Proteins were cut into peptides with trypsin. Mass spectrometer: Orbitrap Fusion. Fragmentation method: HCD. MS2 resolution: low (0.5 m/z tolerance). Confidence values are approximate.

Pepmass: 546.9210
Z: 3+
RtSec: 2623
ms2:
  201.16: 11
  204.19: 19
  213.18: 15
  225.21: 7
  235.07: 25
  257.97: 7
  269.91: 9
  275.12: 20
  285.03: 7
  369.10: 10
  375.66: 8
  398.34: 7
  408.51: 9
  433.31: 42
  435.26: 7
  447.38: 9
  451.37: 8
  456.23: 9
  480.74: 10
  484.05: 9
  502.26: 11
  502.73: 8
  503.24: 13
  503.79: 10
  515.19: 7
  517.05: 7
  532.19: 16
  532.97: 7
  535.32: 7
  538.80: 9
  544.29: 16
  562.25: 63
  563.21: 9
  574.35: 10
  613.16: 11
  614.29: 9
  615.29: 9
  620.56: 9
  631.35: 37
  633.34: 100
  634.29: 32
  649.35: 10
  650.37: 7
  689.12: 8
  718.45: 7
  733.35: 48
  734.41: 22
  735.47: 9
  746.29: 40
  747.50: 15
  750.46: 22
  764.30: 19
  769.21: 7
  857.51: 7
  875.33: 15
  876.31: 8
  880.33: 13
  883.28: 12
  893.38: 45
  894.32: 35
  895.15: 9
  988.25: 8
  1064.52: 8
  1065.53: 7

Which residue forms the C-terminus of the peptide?
That is lysine (K).

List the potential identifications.
DFKEEDELAESAAGK, confident

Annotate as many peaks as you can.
{"633.34": "y7", "562.25": "y6", "893.38": "b7", "433.31": "y5", "746.29": "b6-18 or y8", "631.35": "b5-18", "634.29": "y7 isotope", "235.07": "a2", "275.12": "y3", "204.19": "y2", "764.30": "b6", "544.29": "y6-18", "875.33": "b7-18 or y9", "503.24": "b4-17", "502.26": "b4-18", "503.79": "b8^2", "649.35": "b5", "563.21": "y6 isotope", "447.38": "b7^2", "689.12": "y13^2", "857.51": "y9-18", "718.45": "b13^2"}